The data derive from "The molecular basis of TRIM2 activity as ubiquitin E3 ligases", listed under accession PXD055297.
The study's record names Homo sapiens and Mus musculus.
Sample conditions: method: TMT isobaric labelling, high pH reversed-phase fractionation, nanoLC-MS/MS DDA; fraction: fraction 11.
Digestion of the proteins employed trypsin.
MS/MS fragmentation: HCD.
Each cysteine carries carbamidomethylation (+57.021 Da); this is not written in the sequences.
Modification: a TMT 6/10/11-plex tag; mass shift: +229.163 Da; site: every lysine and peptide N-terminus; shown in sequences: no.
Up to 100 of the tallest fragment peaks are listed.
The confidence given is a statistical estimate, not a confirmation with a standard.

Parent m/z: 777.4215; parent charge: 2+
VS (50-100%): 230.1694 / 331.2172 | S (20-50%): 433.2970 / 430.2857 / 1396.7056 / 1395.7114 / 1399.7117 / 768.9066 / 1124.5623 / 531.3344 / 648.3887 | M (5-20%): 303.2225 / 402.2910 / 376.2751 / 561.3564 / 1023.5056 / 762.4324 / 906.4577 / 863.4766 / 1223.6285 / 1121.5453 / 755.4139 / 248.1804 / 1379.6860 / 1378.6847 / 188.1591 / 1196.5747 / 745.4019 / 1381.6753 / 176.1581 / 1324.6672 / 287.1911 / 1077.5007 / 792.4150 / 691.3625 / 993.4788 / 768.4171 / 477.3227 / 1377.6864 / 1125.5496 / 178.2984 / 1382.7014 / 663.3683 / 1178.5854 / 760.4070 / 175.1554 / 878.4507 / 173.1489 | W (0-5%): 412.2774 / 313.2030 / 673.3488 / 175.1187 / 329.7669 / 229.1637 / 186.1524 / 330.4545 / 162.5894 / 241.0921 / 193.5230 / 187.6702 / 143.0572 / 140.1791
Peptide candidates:
1. TVTCTNSQGK (99%)
PTMs: only the fixed ones
Theoretical neutral mass: 1552.8285 Da
Precursor error: -0.0 ppm
Share of listed intensity explained: 63%
Bonds covered: 9 of 9
Protein match: ADAM metallopeptidase with thrombospondin type 1 motif 17 (Adamts17, E9Q4D1)
Protein positions: 970-979
Protein's organism: Mus musculus
Observed mass: 1552.828 Da
Order taken from the database: none
Peaks accounted for: 376.2751 -> y1; 433.2970 -> y2; 561.3564 -> y3; 648.3887 -> y4; 762.4324 -> y5; 863.4766 -> y6; 1023.5056 -> y7; 1124.5623 -> y8; 1223.6285 -> y9; 331.2172 -> b1; 430.2857 -> b2; 531.3344 -> b3; 691.3625 -> b4; 792.4150 -> b5; 906.4577 -> b6; 993.4788 -> b7; 1121.5453 -> b8; 745.4019 -> y5-NH3; 412.2774 -> b2-H2O; 673.3488 -> b4-H2O; 303.2225 -> a1; 402.2910 -> a2; 663.3683 -> a4; 768.4171 -> p-H2O(2+); 768.9066 -> p-NH3(2+); 230.1694 -> tag ion